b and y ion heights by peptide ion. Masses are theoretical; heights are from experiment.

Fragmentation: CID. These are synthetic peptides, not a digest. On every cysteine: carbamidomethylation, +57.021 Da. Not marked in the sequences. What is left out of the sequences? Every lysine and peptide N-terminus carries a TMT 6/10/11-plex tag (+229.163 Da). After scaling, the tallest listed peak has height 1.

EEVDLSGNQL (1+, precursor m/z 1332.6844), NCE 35
488.255|0.150 "b2"
587.324|0.160 "b3"
702.351|1.000 "b4"
815.435|0.390 "b5"
902.467|0.320 "b6"
959.488|0.140 "b7"
974.479|0.010 "y9"
1073.531|0.360 "b8"
1201.590|0.610 "b9"

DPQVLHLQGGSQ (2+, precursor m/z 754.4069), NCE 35
234.108|0.010 "y2"
291.130|0.010 "y3"
345.197|0.670 "b1"
348.151|0.040 "y4"
363.680|0.020 "y7^2"
442.250|0.040 "b2"
460.264|0.490 "b6^2"
476.210|0.200 "y5"
516.806|0.300 "b7^2"
570.308|0.150 "b3"
580.835|1.000 "b8^2"
582.312|0.030 "y11^2"
589.294|0.200 "y6"
609.346|0.380 "b9^2"
637.856|0.390 "b10^2"
669.377|0.420 "b4"
681.372|0.950 "b11^2"
726.353|0.440 "y7"
782.461|0.700 "b5"
839.437|0.230 "y8"
919.520|0.470 "b6"
938.505|0.080 "y9"
1032.604|0.390 "b7"
1160.662|0.070 "b8"
1163.617|0.550 "y11"
1361.737|0.020 "b11"

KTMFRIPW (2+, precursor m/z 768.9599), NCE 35
302.150|0.205 "y2"
415.234|0.036 "y3"
483.796|0.048 "b4^2"
561.847|1.000 "b5^2"
571.335|0.253 "y4"
587.428|0.169 "b1"
618.389|0.205 "b6^2"
666.915|0.241 "b7^2"
688.476|0.072 "b2"
718.404|0.133 "y5"
819.516|0.072 "b3"
849.444|0.084 "y6"
950.492|0.253 "y7"
966.585|0.120 "b4"
1122.686|0.072 "b5"
1235.770|0.084 "b6"

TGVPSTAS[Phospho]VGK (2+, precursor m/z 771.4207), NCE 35
331.218|0.090 "b1"
376.276|0.100 "y1"
388.239|0.210 "b2"
433.297|0.180 "y2"
479.744|0.020 "y7^2"
487.308|1.000 "b3"
528.270|0.010 "y8^2"
532.366|0.370 "y3"
584.361|0.030 "b4"
671.393|0.100 "b5"
699.364|0.160 "y4"
843.477|0.110 "b7"
871.449|0.040 "y6"
958.481|0.290 "y7"
1010.476|0.020 "b8"
1055.534|0.460 "y8"
1154.602|0.020 "y9"
1166.566|0.040 "b10"
1211.623|0.030 "y10"

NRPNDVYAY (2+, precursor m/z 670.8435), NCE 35
253.118|0.040 "y2"
344.213|0.030 "b1"
356.209|0.060 "b4^2"
413.722|1.000 "b5^2"
416.182|0.030 "y3"
463.256|0.160 "b6^2"
500.314|0.090 "b2"
515.250|0.020 "y4"
544.788|0.720 "b7^2"
580.307|0.580 "b8^2"
597.367|0.020 "b3"
630.277|0.020 "y5"
711.410|0.020 "b4"
826.437|0.090 "b5"
841.373|0.030 "y7"
925.505|0.080 "b6"
997.474|0.010 "y8"
1088.569|0.080 "b7"
1159.606|0.030 "b8"